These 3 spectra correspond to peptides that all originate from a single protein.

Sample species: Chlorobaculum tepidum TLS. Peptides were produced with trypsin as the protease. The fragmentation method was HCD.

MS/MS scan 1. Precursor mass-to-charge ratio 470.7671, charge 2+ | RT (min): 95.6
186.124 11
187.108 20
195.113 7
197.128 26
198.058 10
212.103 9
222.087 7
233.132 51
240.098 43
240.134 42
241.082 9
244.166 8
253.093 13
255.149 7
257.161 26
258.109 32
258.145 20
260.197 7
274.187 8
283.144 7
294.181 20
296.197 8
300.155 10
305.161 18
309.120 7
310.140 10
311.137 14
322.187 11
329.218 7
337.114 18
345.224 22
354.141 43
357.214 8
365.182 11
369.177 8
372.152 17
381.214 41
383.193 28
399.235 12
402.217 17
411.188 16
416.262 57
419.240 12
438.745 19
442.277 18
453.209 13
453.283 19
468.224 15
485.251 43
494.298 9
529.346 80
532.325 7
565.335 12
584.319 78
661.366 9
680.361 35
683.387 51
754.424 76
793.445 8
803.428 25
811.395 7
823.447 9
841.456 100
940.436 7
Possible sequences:
1. VSAVVYFR - 99%
Peaks accounted for:
- 322.187: y(2) +FR
- 485.251: y(3) +Y
- 584.319: y(4) +V
- 683.387: y(5) +V
- 754.424: y(6) +A
- 841.456: y(7) +S
- 187.108: b(2) +VS
- 258.145: b(3) +A
- 357.214: b(4) +V
- 305.161: y(2)-17
- 468.224: y(3)-17
- 823.447: y(7)-18
- 240.134: b(3)-18
- 329.218: a(4)
Likely interfering peptide: M(+15.99)IDAISFK (2+, m/z 470.74): y(2) 294.181, y(3) 381.214, y(4) 494.298, y(5) 565.335, y(6) 680.361, y(7) 793.445

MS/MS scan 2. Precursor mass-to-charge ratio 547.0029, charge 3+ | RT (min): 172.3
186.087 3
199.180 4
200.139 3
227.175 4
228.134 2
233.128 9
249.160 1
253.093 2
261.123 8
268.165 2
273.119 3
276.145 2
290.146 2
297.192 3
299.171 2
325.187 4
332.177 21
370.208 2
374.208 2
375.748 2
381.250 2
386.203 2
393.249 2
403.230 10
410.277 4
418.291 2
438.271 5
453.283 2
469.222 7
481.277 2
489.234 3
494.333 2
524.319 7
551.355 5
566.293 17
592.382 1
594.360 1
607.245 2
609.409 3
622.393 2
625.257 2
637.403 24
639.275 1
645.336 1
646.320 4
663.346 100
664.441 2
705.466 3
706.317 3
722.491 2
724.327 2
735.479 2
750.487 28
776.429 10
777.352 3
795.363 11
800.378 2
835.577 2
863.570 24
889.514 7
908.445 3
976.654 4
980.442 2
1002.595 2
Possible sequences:
1. AKGPGLIILIPYIDR - 99%
Peaks accounted for:
- 290.146: y(2) +DR
- 403.230: y(3) +I
- 566.293: y(4) +Y
- 663.346: y(5) +P
- 332.177: y(5)^2
- 776.429: y(6) +I
- 889.514: y(7) +L
- 1002.595: y(8) +I
- 200.139: b(2) +AK
- 524.319: b(6)
- 637.403: b(7) +I
- 750.487: b(8) +I
- 375.748: b(8)^2
- 863.570: b(9) +L
- 976.654: b(10) +I
- 273.119: y(2)-17
- 386.203: y(3)-17
- 645.336: y(5)-18
- 646.320: y(5)-17
- 609.409: a(7)
- 722.491: a(8)
- 835.577: a(9)
- 199.180: int. LI-28
- 227.175: int. LI
- 233.128: int. PY-28
- 261.123: int. PY
- 268.165: int. PGL
- 325.187: int. GPGL
- 374.208: int. IPY
- 381.250: int. PGLI
- 489.234: int. PYID
- 494.333: int. PGLII

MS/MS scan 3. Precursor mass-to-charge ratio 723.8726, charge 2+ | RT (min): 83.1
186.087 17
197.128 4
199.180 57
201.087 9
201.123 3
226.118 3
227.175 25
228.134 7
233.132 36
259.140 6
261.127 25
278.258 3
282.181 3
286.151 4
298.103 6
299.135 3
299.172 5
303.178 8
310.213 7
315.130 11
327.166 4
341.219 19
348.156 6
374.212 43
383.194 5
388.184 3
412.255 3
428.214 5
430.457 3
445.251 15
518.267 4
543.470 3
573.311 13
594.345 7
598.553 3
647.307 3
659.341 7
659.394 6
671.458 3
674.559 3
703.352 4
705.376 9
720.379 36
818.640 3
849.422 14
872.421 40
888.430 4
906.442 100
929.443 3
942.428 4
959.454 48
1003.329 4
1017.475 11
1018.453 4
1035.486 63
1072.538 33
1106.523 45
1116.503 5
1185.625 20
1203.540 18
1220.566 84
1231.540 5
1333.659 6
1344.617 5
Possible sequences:
1. IINAEGEFQAAQR - 99%
Peaks accounted for:
- 303.178: y(2) +QR
- 374.212: y(3) +A
- 445.251: y(4) +A
- 573.311: y(5) +Q
- 720.379: y(6) +F
- 849.422: y(7) +E
- 906.442: y(8) +G
- 1035.486: y(9) +E
- 1106.523: y(10) +A
- 1220.566: y(11) +N
- 1333.659: y(12) +I
- 227.175: b(2) +II
- 341.219: b(3) +N
- 412.255: b(4) +A
- 286.151: y(2)-17
- 703.352: y(6)-17
- 888.430: y(8)-18
- 1017.475: y(9)-18
- 1018.453: y(9)-17
- 1203.540: y(11)-17
- 199.180: a(2)
- 186.087: int. NA
- 201.087: int. AE
- 228.134: int. IN
- 299.172: int. INA
- 315.130: int. NAE
- 428.214: int. INAE
Likely interfering peptide: M(+15.99)ILLSPQEQQSR (2+, m/z 723.37): b(2) 261.127, y(4) 518.267, y(5) 647.307, y(7) 872.421, y(8) 959.454, y(9) 1072.538, y(10) 1185.625

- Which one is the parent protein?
  Protein QmcA (CT0796, Q8KE93).

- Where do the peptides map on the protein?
  AKGPGLIILIPYIDR (41-55), VSAVVYFR (83-90), IINAEGEFQAAQR (186-198).

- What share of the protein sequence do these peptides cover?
  The sequence coverage is 36 of 249 residues, equal to 14%.